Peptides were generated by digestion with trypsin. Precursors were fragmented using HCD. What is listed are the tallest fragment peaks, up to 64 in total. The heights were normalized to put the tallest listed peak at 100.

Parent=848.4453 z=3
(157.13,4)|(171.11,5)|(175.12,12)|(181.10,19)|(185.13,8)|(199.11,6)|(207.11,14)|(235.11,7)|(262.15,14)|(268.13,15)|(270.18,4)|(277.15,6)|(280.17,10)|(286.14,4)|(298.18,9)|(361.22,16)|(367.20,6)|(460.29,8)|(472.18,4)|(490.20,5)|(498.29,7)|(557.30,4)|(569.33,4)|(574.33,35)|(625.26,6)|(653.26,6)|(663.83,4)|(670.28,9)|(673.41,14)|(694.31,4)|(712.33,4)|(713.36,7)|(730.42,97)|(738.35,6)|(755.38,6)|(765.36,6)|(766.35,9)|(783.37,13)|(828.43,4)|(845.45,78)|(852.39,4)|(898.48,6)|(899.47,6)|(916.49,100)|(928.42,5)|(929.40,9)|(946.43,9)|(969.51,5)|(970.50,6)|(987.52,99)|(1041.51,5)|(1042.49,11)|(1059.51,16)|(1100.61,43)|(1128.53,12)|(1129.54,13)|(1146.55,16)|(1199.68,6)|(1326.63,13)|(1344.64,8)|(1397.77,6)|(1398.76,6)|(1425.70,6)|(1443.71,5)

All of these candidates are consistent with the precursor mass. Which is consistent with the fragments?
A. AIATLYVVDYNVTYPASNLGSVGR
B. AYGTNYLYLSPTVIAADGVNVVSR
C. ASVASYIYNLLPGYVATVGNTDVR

B, peptide AYGTNYLYLSPTVIAADGVNVVSR.

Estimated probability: 99%
Fragment assignments:
m/z 175.12: y1
m/z 262.15: y2
m/z 361.22: y3
m/z 460.29: y4
m/z 574.33: y5
m/z 673.41: y6
m/z 730.42: y7
m/z 845.45: y8
m/z 916.49: y9
m/z 987.52: y10
m/z 1100.61: y11
m/z 1199.68: y12
m/z 1397.77: y14
m/z 235.11: b2
m/z 670.28: b6
m/z 783.37: b7
m/z 946.43: b8
m/z 1059.51: b9
m/z 1146.55: b10
m/z 1344.64: b12
m/z 1443.71: b13
m/z 557.30: y5-NH3
m/z 898.48: y9-H2O
m/z 969.51: y10-H2O
m/z 970.50: y10-NH3
m/z 490.20: b5-NH3
m/z 653.26: b6-NH3
m/z 765.36: b7-H2O
m/z 766.35: b7-NH3
m/z 928.42: b8-H2O
m/z 929.40: b8-NH3
m/z 1041.51: b9-H2O
m/z 1042.49: b9-NH3
m/z 1128.53: b10-H2O
m/z 1326.63: b12-H2O
m/z 1425.70: b13-H2O
m/z 207.11: a2
m/z 755.38: a7
m/z 157.13: IA-CO internal
m/z 171.11: PT-CO internal
m/z 181.10: PT-H2O internal
m/z 185.13: IA internal
m/z 199.11: PT internal
m/z 268.13: SPT-H2O internal
m/z 277.15: YL internal
m/z 280.17: LSP-H2O internal
m/z 286.14: SPT internal
m/z 298.18: LSP internal
m/z 1129.54: b10-H2O isotope